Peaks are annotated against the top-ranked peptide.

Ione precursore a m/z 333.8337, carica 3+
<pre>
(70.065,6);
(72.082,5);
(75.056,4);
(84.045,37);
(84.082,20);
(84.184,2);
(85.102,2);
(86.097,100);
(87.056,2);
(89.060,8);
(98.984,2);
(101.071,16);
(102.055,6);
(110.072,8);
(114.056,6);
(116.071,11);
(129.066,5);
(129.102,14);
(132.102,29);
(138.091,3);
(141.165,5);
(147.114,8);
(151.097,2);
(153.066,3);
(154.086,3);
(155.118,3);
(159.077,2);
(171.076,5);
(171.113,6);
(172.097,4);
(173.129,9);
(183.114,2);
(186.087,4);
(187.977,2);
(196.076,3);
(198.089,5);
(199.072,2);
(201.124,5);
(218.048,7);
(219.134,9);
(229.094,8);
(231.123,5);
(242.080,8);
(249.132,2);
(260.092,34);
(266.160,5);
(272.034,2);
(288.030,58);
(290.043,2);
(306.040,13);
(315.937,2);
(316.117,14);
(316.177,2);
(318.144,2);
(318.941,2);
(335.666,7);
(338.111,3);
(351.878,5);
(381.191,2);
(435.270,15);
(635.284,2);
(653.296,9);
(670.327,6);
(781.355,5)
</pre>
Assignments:
| m/z | ion |
|---|---|
| 84.045 | Imm-Q-NH3 |
| 84.082 | Imm-K-NH3 |
| 86.097 | Imm-L/I |
| 101.071 | Imm-Q |
| 110.072 | Imm-H |
| 132.102 | y1 |
| 201.124 | y2-H2O |
| 219.134 | y2 |
| 249.132 | b2-NH3 |
| 266.160 | b2 |
| 318.144 | b7-H2O 2+ |
| 381.191 | b3 |
| 635.284 | b7-H2O |
| 653.296 | b7 |
| 781.355 | b8 |
Likeliest peptide: KHDGTGGQSI
Conf.: 99%
Other possibilities: none in contention
Chemical formula: C40H66N14O16
Calculated mass: 998.4781 Da
Intensity explained: 43%
Cleavages seen: 5 of 9
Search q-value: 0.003
From protein: E3 SUMO-protein ligase RanBP2 (RANBP2, P49792)
Organism: Homo sapiens
Precursor neutral mass: 998.479 Da

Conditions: Species: Homo sapiens. The sample: extract: MHC class I immunoprecipitated peptides. The samples were not digested with a protease. Recorded on orbitrap.